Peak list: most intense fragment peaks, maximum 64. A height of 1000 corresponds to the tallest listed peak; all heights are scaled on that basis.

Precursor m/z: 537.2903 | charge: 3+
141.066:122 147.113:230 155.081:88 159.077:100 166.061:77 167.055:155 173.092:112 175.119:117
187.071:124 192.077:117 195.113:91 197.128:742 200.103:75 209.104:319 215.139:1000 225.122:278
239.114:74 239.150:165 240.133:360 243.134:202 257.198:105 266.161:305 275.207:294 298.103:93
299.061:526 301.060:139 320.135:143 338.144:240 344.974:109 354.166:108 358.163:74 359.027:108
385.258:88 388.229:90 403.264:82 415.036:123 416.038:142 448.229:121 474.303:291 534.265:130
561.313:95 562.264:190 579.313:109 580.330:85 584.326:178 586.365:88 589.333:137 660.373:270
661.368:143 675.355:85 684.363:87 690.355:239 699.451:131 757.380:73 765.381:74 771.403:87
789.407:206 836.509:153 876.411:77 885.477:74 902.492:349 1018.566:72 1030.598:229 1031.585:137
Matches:
  ELEAHKLEADAQKK 99%
Calculated mass: 1608.8471 Da
Error: +1.2 ppm
Intensity explained: 54%
Protein match: Uncharacterized protein (MMYC01_209311, A0A175VU27)
Measured neutral mass: 1608.849 Da
Peak labels:
  215.14 a2
  902.49 y8
  209.10 AH internal
  266.16 HK internal
  275.21 y2
  474.30 y4
  225.12 b2-H2O
  660.37 y6
  338.14 EAH internal
  690.36 b6-H2O
  147.11 y1
  1030.60 y9
  789.41 y7
  243.13 b2
  562.26 b5-H2O
  584.33 y10^2
  320.14 EAH-H2O internal
  589.33 y5
  187.07 AD internal
  354.17 b3-H2O
  257.20 y2-H2O
  159.08 AD-CO internal
  385.26 y3-H2O
  684.36 y12^2
  771.40 y7-H2O
  675.36 y12-H2O^2
  403.26 y3
  200.10 AQ internal
  885.48 y8-NH3

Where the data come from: The material is from Madurella mycetomatis. Conditions of this sample: strain: MM55; material: mycelia; treatment: iron limitation; time: 7 days; medium: iron-deplete yeast nitrogen base with glucose and glutamine, pH 6.5; extract: SDS lysate, FASP tryptic digest. The digesting enzyme was trypsin. MS instrument: Q Exactive | fragmentation: HCD.